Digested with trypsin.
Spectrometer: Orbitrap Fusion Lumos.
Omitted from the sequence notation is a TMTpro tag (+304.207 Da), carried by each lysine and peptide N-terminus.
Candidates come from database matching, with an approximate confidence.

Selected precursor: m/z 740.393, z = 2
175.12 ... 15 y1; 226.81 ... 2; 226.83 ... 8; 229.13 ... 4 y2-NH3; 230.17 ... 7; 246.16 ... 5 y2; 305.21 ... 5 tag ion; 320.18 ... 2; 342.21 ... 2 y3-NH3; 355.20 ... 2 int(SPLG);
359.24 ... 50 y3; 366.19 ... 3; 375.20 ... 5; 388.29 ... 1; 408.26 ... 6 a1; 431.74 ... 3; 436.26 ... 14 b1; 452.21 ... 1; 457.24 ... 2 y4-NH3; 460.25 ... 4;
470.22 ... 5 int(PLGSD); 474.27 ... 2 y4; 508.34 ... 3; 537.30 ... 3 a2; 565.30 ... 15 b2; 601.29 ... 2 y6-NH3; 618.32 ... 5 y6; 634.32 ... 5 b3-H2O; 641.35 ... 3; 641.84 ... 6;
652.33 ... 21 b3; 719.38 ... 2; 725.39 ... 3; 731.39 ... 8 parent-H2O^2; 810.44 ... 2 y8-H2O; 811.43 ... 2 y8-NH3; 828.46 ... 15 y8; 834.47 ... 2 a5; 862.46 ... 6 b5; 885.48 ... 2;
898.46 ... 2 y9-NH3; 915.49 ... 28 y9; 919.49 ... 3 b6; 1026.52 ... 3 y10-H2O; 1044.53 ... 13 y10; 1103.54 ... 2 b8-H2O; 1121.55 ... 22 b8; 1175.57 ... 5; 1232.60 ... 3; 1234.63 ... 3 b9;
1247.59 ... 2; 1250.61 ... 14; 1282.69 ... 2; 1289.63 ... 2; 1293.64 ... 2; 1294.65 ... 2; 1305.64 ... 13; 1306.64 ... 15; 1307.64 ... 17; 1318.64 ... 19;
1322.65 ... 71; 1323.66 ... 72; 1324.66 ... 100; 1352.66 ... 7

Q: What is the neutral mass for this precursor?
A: The value is 1478.771 Da, the product of (m/z − 1.00728) and 2.

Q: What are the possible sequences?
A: MESPLGSDLAR
Estimated confidence: confident

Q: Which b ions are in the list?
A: b1, b2, b3, b5, b6, b8 and b9.

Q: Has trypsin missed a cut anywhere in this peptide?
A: Zero.

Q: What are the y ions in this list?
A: y1, y2, y3, y4, y6, y8, y9 and y10.

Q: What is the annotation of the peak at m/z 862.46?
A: Ion: b5. m/z: 862.46. Corresponds to the first 5 residues (MESPL), charge 1+.